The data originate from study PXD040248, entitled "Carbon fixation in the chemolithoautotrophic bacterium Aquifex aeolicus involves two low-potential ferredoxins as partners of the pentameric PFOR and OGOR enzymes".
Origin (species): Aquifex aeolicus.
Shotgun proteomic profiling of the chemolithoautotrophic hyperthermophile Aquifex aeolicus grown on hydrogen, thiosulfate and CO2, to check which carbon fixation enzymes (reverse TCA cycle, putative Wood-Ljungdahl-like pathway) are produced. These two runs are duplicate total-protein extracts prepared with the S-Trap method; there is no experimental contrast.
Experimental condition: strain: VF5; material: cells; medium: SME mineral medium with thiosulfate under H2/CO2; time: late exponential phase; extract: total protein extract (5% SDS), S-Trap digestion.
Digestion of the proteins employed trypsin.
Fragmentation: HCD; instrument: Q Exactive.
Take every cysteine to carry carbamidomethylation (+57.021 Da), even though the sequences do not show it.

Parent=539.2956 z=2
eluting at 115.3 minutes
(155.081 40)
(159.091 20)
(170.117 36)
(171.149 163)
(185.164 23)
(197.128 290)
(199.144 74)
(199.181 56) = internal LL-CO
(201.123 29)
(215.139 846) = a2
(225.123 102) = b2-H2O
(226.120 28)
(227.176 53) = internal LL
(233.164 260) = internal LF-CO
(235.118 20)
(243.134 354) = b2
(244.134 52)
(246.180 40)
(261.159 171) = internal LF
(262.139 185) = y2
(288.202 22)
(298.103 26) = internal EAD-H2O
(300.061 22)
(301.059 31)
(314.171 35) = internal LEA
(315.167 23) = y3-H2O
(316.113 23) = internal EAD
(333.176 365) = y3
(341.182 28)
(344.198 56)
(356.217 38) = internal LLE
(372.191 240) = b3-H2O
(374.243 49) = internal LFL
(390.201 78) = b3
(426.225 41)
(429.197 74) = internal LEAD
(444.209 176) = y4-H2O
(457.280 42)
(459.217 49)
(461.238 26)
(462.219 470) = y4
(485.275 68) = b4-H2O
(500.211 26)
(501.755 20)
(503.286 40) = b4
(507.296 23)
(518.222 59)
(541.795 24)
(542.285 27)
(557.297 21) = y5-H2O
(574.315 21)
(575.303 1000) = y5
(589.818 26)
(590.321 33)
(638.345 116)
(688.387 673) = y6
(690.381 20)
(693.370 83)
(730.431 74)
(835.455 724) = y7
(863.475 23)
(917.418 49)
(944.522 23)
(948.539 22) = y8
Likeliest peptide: ELFLLEADK 99%
Modified residues: none
Mass error: +1.2 ppm
Cleavages seen: 7 of 8
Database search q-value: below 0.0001
Observed mass: 1076.577 Da